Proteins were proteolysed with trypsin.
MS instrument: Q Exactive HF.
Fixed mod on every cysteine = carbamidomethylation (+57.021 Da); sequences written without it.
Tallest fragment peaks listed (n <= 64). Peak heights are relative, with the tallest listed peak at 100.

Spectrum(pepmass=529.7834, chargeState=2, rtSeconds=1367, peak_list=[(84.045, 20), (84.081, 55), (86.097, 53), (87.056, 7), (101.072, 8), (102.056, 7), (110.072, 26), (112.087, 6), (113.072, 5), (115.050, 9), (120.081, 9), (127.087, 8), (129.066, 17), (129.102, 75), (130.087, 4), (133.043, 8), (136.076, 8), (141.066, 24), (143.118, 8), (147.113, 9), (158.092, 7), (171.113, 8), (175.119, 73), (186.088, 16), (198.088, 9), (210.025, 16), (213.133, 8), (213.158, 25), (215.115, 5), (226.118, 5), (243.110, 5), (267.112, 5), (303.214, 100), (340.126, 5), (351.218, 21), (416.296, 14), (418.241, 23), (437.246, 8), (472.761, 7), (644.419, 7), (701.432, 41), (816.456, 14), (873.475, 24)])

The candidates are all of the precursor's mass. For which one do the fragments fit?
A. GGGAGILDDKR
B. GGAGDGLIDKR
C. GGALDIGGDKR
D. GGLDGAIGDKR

B fits best. Matches among the b and y ions: 7 for A, 13 for B, 8 for C and 5 for D.

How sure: almost certain
Matched peaks: 84.081 = immonium K-17; 86.097 = immonium L/I; 87.056 = a2; 101.072 = int. GA-28; 112.087 = immonium R-17; 115.050 = b2; 129.066 = int. GA; 143.118 = int. GL-28; 158.092 = a3; 171.113 = int. GL; 175.119 = y1; 186.088 = b3; 215.115 = a4; 243.110 = b4; 303.214 = y2; 340.126 = b5-18; 351.218 = y6(2+); 418.241 = y3; 437.246 = y8(2+); 472.761 = y9(2+); 644.419 = y5; 701.432 = y6; 816.456 = y7; 873.475 = y8